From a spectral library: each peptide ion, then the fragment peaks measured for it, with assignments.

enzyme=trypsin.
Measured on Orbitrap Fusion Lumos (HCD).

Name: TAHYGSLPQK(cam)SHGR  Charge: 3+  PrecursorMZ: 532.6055
136.075   9 "imm. Y"
143.081   4
145.097   7 "a2"
162.297   4
169.097   4
175.119   7 "y1"
178.265   90
186.124   5
192.528   4
221.083   6
226.118   6 "internal-PQ"
226.155   8
232.140   9 "y2"
248.114   6
273.134   5 "internal-HY-28"
288.153   4
290.115   5 "internal-YGS-18"
292.140   5 "b3-18"
301.129   14 "internal-HY"
308.124   11 "internal-YGS"
310.151   31 "b3"
321.176   7 "y5^2"
343.902   4
369.199   8 "y3"
389.160   5
390.702   5
393.213   6
408.357   5
411.226   6
415.720   5
416.215   9
433.733   75 "y7^2"
456.231   34 "y4"
459.703   4
460.238   11
468.230   8
469.571   7
469.903   7
473.214   7 "b4"
475.244   100 "y12^3"
498.921   9 "y13^3"
523.257   5
526.934   10 "precursor-17^3"
540.257   6
558.267   8
562.301   38 "y10^2"
599.259   5 "b6-18"
617.268   10 "b6"
641.349   23 "y5"
643.833   56 "y11^2"
685.354   9
705.341   8
706.276   11
712.355   21
713.323   5
730.351   12 "b7"
769.405   11 "y6"
777.312   9
866.458   54 "y7"
956.146   5
1144.557   6
1452.307   5
1489.661   5
1518.542   5
Probability: 0.90